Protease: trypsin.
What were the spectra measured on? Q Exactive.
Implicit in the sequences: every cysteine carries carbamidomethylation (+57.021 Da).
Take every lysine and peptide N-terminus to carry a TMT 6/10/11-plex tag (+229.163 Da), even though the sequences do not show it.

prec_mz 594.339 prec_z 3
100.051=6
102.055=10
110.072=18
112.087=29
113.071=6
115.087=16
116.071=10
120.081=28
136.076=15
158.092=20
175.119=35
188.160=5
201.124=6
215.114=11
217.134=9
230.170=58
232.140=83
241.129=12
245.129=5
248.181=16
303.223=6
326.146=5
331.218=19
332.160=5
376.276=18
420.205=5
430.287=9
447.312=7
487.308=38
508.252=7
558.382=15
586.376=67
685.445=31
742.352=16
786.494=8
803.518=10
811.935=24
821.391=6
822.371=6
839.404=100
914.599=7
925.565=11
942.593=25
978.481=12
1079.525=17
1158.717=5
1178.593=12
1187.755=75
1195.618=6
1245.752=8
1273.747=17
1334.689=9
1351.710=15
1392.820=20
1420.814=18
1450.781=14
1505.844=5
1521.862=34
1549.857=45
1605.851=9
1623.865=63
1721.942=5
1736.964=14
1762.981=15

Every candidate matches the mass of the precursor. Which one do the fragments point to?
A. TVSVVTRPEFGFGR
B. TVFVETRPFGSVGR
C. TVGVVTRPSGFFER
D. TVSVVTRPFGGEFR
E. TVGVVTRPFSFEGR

E, i.e. TVGVVTRPFSFEGR. In terms of matched b and y ions, the counts are 7 for A, 7 for B, 14 for C, 7 for D and 19 for E.

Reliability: 0.90
Interpreted peaks: 102.055 = immonium E, 112.087 = immonium R-17, 120.081 = immonium F, 158.092 = y1-17, 175.119 = y1, 201.124 = VT internal, 215.114 = y2-17, 217.134 = PF-28 internal, 230.170 = cleaved tag, 232.140 = y2, 245.129 = PF internal, 303.223 = a1, 331.218 = b1, 332.160 = PFS internal, 420.205 = y7(2+), 430.287 = b2, 487.308 = b3, 508.252 = y4, 558.382 = a4, 586.376 = b4, 685.445 = b5, 742.352 = y6, 786.494 = b6, 821.391 = y7-18, 822.371 = y7-17, 839.404 = y7, 914.599 = a7, 925.565 = b7-17, 942.593 = b7, 978.481 = y8-17, 1079.525 = y9-17, 1178.593 = y10-17, 1195.618 = y10, 1245.752 = a10, 1273.747 = b10, 1334.689 = y12-17, 1351.710 = y12, 1392.820 = a11, 1420.814 = b11, 1450.781 = y13, 1521.862 = a12, 1549.857 = b12